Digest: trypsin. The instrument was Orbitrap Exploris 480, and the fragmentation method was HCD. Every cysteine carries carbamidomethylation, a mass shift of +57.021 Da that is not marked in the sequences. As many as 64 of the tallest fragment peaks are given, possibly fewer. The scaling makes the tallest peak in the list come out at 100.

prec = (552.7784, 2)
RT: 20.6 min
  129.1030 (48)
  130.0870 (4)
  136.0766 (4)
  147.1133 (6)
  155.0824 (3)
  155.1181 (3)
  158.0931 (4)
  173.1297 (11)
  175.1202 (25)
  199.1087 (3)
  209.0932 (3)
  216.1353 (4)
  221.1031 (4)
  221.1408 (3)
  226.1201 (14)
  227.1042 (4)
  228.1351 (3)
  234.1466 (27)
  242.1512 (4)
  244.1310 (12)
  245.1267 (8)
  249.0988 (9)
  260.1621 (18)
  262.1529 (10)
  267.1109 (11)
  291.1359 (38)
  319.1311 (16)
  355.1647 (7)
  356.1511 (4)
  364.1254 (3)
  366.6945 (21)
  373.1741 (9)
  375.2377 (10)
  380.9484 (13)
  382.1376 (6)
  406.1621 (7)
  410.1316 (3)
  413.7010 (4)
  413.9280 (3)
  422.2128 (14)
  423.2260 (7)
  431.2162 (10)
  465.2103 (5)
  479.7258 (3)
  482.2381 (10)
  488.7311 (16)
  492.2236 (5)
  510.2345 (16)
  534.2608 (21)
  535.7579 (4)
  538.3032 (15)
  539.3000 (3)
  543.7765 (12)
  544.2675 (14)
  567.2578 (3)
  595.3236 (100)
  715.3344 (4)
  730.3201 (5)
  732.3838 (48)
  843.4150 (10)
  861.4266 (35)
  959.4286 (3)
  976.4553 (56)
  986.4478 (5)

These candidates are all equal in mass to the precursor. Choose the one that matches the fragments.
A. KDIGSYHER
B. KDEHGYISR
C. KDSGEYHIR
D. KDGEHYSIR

The answer is KDEHGYISR, option B. Compare the matched b and y ions: 6 for A, 16 for B, 6 for C and 10 for D.

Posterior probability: 99%
What each peak is: 595.3236 y5, 976.4553 y8, 732.3838 y6, 861.4266 y7, 175.1202 y1, 366.6945 y6 2+, 510.2345 b4, 488.7311 y8 2+, 538.3032 y4, 422.2128 y7-H2O 2+, 544.2675 prec-NH3 2+, 226.1201 b2-H2O, 244.1310 b2, 543.7765 prec-H2O 2+, 267.1109 internal EH, 375.2377 y3, 482.2381 a4, 431.2162 y7 2+, 262.1529 y2, 249.0988 internal EH-H2O, 373.1741 b3, 245.1267 y2-NH3, 355.1647 b3-H2O, 382.1376 internal DEH, 492.2236 b4-H2O, 730.3201 b6, 136.0766 Imm-Y, 216.1353 a2, 158.0931 y1-NH3, 227.1042 b2-NH3, 356.1511 b3-NH3, 364.1254 internal DEH-H2O, 567.2578 b5, 479.7258 y8-H2O 2+, 959.4286 y8-NH3